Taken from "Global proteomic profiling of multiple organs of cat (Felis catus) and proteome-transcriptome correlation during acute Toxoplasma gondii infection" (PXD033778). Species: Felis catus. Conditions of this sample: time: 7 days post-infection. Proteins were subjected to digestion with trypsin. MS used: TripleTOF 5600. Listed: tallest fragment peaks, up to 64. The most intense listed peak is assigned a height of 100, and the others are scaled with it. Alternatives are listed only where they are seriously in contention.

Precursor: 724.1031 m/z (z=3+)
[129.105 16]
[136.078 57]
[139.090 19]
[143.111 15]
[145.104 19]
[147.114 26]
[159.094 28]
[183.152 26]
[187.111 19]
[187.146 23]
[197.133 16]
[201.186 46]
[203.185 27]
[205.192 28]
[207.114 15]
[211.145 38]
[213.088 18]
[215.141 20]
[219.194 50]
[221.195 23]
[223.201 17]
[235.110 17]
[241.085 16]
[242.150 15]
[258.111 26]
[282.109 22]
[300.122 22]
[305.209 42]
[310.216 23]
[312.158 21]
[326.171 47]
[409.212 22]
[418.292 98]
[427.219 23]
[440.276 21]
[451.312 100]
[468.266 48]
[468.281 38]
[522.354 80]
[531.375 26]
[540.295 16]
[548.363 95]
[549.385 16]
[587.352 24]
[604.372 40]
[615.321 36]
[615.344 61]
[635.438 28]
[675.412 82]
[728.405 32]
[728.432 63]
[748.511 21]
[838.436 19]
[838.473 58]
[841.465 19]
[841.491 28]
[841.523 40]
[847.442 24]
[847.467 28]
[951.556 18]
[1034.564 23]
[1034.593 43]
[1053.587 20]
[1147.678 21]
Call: (+304.21)-LWAYLTIQELLAK(+304.21), probability 99%
Formula: C90[13C]14H168N22[15N]2O25
Share of listed intensity explained: 34%
Cleavages seen: 9 of 12
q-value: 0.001
Protein: Inter-alpha-trypsin inhibitor heavy chain H1 (ITIH1, A0ABI8AD18)
Observed mass: 2169.287 Da
Order not fixed by the main ion series: T6-E9
Peak identities:
136.08: immonium Y
159.09: immonium W
305.21: whole tag
418.29: b1
451.31: y1
522.35: y2
604.37: b2
635.44: y3
675.41: b3
748.51: y4
838.47: b4
951.56: b5
1034.59: b6-H2O
1147.68: b7-H2O